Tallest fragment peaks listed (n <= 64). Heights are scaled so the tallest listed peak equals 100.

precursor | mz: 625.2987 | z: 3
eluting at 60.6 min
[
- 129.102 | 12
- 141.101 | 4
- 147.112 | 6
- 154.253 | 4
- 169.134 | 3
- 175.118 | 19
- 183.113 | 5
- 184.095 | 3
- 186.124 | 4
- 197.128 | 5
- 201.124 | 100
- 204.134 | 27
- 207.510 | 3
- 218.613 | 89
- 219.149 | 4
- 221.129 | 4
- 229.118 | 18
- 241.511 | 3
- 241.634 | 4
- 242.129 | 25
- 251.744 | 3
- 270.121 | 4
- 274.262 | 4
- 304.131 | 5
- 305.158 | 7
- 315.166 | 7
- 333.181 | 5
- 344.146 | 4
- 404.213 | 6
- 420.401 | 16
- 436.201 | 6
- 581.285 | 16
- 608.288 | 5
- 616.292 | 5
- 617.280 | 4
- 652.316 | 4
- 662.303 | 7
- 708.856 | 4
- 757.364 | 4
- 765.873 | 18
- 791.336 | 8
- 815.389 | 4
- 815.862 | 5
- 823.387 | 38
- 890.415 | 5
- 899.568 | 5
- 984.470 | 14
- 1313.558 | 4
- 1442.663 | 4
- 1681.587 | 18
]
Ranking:
#1 DLDNLREQVEEEAEGK (confidence 0.99)
Mods: none
Calculated monoisotopic mass: 1872.8701 Da
Matched intensity: 50%
Observed mass: 1872.874 Da
Peptide ends: one end was not made by the enzyme
Order taken from the database: D1-L2, R6-Q8
Peaks accounted for:
129.102 → y1-H2O
147.112 → y1
186.124 → y2-H2O
201.124 → a2
204.134 → y2
229.118 → b2
315.166 → y3-H2O
333.181 → y3
344.146 → b3
404.213 → y4
652.316 → y11++
662.303 → y6
708.856 → y12++
757.364 → y13-NH3++
765.873 → y13++
791.336 → y7
823.387 → y14++
890.415 → y8
984.470 → b8

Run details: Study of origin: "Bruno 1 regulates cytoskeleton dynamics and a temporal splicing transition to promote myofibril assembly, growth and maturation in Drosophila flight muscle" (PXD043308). Organism of origin: Drosophila melanogaster. Sample conditions: material: flight muscle. Cleavage enzyme: trypsin. Which instrument and fragmentation? Q Exactive HF and HCD.